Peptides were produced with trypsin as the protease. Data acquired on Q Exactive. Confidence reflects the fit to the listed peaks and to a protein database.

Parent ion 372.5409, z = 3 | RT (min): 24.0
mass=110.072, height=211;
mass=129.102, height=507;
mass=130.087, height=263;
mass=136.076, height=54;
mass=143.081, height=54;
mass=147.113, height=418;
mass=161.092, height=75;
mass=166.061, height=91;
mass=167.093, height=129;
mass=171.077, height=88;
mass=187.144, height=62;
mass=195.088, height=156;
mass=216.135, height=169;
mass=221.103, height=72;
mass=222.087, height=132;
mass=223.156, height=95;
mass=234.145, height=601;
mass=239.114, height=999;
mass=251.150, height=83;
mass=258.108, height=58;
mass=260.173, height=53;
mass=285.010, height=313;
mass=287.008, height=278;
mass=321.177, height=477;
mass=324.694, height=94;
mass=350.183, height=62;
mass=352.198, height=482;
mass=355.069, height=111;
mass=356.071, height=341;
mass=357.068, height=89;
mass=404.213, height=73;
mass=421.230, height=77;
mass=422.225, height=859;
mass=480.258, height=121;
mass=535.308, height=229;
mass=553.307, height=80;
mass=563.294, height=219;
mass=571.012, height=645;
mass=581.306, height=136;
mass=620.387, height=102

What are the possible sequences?
THIAGTITSSK (99%)

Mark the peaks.
- 147.113: y1
- 234.145: y2
- 321.177: y3
- 161.092: y3^2
- 422.225: y4
- 535.308: y5
- 239.114: b2
- 352.198: b3
- 480.258: b5
- 581.306: b6
- 129.102: y1-18
- 130.087: y1-17
- 216.135: y2-18
- 404.213: y4-18
- 221.103: b2-18
- 563.294: b6-18
- 553.307: a6
- 223.156: int(HI-28)
- 251.150: int(HI)
- 110.072: imm H

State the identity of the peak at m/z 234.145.
At m/z 234.145: y2, corresponding to the last 2 residues (SK), charge 1+.

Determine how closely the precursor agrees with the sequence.
The computed m/z is 372.5400; the error is therefore +2.4 ppm.